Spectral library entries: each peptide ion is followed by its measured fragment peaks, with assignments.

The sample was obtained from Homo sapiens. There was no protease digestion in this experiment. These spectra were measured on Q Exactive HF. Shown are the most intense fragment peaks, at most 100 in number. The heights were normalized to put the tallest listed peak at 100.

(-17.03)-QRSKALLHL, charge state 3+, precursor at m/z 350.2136
72.8167	1	?
74.0604	7	?
81.0702	4	?
84.0449	2	a1
84.0812	12	imm(K-NH3)
85.0651	3	?
86.0967	100	imm(L/I)
101.0597	2	?
102.0914	6	?
110.0712	44	imm(H)
112.9251	1	?
118.0858	2	?
120.0806	15	?
123.1166	20	?
127.0724	5	?
129.1016	12	?
132.1017	21	y1
136.0755	3	?
138.0658	2	?
140.1433	3	?
143.0939	11	?
143.1164	2	?
145.0487	4	?
147.1119	2	?
149.0231	3	?
156.0758	2	?
159.0642	2	?
165.0526	2	?
171.0763	2	?
176.0680	2	?
179.0668	2	?
184.1326	2	?
193.1375	4	?
195.0629	2	?
197.0777	2	?
199.0894	3	?
202.1065	20	?
208.0019	4	?
216.1220	10	?
223.1540	2	?
240.0802	2	?
242.1283	6	?
243.1468	7	?
245.1355	9	?
250.1535	17	?
251.1493	6	y2-H2O
257.1659	2	?
260.9087	2	?
261.0997	3	?
263.6572	7	?
268.1399	5	b2
269.1614	10	y2
277.0714	3	?
277.6544	3	b5++
278.6857	2	?
279.1115	4	?
284.1849	2	?
291.1551	2	?
292.6817	1	?
294.1554	9	?
297.1817	3	?
307.8920	2	?
308.1527	9	?
320.1989	6	?
327.1747	2	a3
328.6760	2	?
334.1986	3	b6++
334.7253	3	?
335.2267	3	?
341.3669	2	?
342.1685	2	?
344.3759	2	?
355.1696	2	b3
364.2325	2	y3-H2O
364.6953	4	?
372.1971	4	?
376.7423	14	?
382.2439	4	y3
390.7386	3	b7++
402.2106	9	?
402.7231	3	?
406.2145	8	?
415.2188	4	?
416.2267	8	?
440.7216	5	?
445.2722	14	?
458.7337	4	?
459.2681	14	b8++
483.2666	5	b4
495.3242	2	y4
536.2701	3	?
554.2986	2	b5
615.2982	11	?
667.3934	2	b6
780.4637	2	b7
853.7123	2	?
Probability correct: 0.99

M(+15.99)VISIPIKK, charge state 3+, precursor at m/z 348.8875
74.0604	10	y1++
75.0558	4	?
84.0810	23	imm(K-NH3)
86.0966	100	imm(L/I)
87.0439	15	?
105.2473	3	?
110.0712	5	?
116.0702	7	?
120.0806	11	?
123.1164	6	?
127.0868	4	?
129.1019	25	y1-H2O
130.0849	3	y1-NH3
132.1015	5	?
136.0611	12	?
136.0750	5	?
143.0810	4	?
143.0936	4	?
143.1176	22	?
147.1125	6	y1
149.0230	7	?
155.1176	4	?
161.0914	7	?
167.0547	5	?
171.1118	4	?
173.1280	4	?
184.1316	3	?
188.0909	30	?
189.2051	3	?
193.0458	5	?
193.1388	3	?
202.1068	6	?
210.1467	3	?
219.1158	7	a2
225.6563	3	?
232.0571	4	?
234.1745	6	?
243.1749	16	y4++
247.1105	4	b2
251.5136	3	?
275.2081	9	y2
280.9359	4	?
288.1787	23	?
320.6940	4	?
321.5590	3	?
360.1921	4	b3
377.2437	4	?
383.2275	7	b4-CH4SO
388.2903	3	y3
402.2462	4	?
447.2265	4	b4
478.3008	4	?
485.3436	15	y4
495.7509	3	?
684.3804	9	?
Probability correct: 0.99

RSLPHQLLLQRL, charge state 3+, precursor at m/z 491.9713
102.3868	10	?
110.0716	43	imm(H)
120.0806	28	?
129.1018	40	?
136.0750	13	?
143.1176	25	?
149.0447	9	?
165.8085	9	?
167.0552	22	?
224.1393	9	?
282.1731	13	?
282.6728	14	?
296.1707	47	b5++
304.6840	22	?
315.1779	10	?
346.7023	10	?
357.2232	34	b3
360.1991	76	b6++
400.4580	10	?
402.9828	17	?
416.7415	28	b7++
420.9924	100	?
431.7068	10	?
439.2589	17	?
441.4827	12	?
448.6001	29	?
454.2758	31	b4
456.3094	19	?
463.0439	10	?
473.2651	14	?
475.0035	27	?
475.8141	14	?
478.1724	11	?
478.4173	12	?
485.5916	11	?
486.2954	25	precursor-NH3+++
494.8271	14	?
497.3705	14	?
499.0062	11	?
501.0939	11	?
501.5541	13	?
502.8655	13	?
504.2187	15	?
506.2992	12	?
513.6486	16	?
513.9269	19	?
518.2922	13	?
524.6539	12	?
524.9390	11	?
526.5339	12	?
529.3438	41	y4
531.4754	18	?
532.9496	12	?
533.3043	11	?
542.8043	11	?
550.5814	12	?
551.8077	12	?
553.9971	10	?
555.6003	11	?
557.2203	15	?
558.5089	12	?
560.6047	16	?
562.7984	11	?
591.3338	36	b5
607.7758	11	?
613.8905	12	?
619.7521	14	?
642.4277	55	y5
650.3985	11	y11-H2O++
755.5068	34	y6
763.4866	21	?
866.5446	12	y7-NH3
883.5765	18	y7
935.2623	11	?
1050.5591	11	?
Probability correct: 0.99

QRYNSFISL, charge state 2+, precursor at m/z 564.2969
84.0447	3	imm(Q-NH3)
84.0812	6	?
86.0968	100	imm(L/I)
87.0558	4	imm(N)
91.0579	5	?
104.0528	3	?
108.7072	2	?
120.0809	31	imm(F)
122.8531	2	?
129.1022	11	?
132.1017	22	y1
136.0755	5	imm(Y)
147.0585	2	?
148.0602	2	?
152.2466	2	?
167.0547	3	?
168.0548	3	?
173.1283	12	?
189.0864	3	?
201.1234	10	y2-H2O
215.1388	5	?
219.1334	51	y2
243.1329	7	?
285.1678	3	b2
316.6481	4	?
325.1547	4	b5++
375.6856	3	?
377.6544	2	?
384.6919	5	?
423.2239	3	?
476.0014	5	?
631.2891	4	b5-H2O
648.3356	3	?
649.3077	12	b5
756.3962	4	?
768.3752	9	a6
779.3447	4	b6-NH3
796.3703	31	b6
798.3907	3	?
881.4605	20	a7
909.4556	15	b7
996.4805	4	b8
1139.9775	3	?
Probability correct: 0.98

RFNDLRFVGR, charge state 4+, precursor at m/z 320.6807
92.5631	6	?
97.1009	6	?
98.9841	79	?
100.0502	8	?
101.0598	7	?
102.0910	12	?
112.0866	26	imm(R-NH3)
113.0707	6	?
115.0861	12	?
120.0803	89	imm(F)
123.1163	25	?
128.1064	10	?
129.1014	7	?
129.9028	6	?
132.0651	8	?
137.0800	43	?
138.5932	9	?
149.0226	19	?
152.9066	6	?
157.0825	7	?
157.1079	7	y1-H2O
158.0916	9	y1-NH3
173.0914	9	?
174.0360	6	?
175.1181	14	y1
186.1481	21	?
187.1542	22	?
189.1264	21	?
190.1300	30	?
201.1233	5	?
202.1062	22	?
208.9518	15	?
210.9490	16	?
213.0681	17	?
215.1126	15	y2-NH3
219.0130	6	?
227.0399	11	?
232.1175	12	?
232.1392	100	y2
242.1747	11	?
244.9211	5	?
247.2045	11	?
253.1665	9	?
254.1966	8	?
260.1849	30	?
260.2442	18	?
261.1899	35	?
276.1804	20	a2
280.9383	7	?
285.0058	7	?
302.1944	23	?
302.9699	13	?
303.1409	7	?
304.1750	39	b2
317.6914	31	y5++
331.2066	17	y3
374.2335	58	y6++
384.1981	32	?
393.2031	43	b6-NH3++
401.7178	8	b6++
418.2174	10	b3
427.3003	17	?
431.7470	17	y7++
452.7450	13	?
462.1639	6	?
478.2715	16	y4
516.2169	23	b4-NH3
533.2437	17	b4
697.1843	6	?
Probability correct: 0.99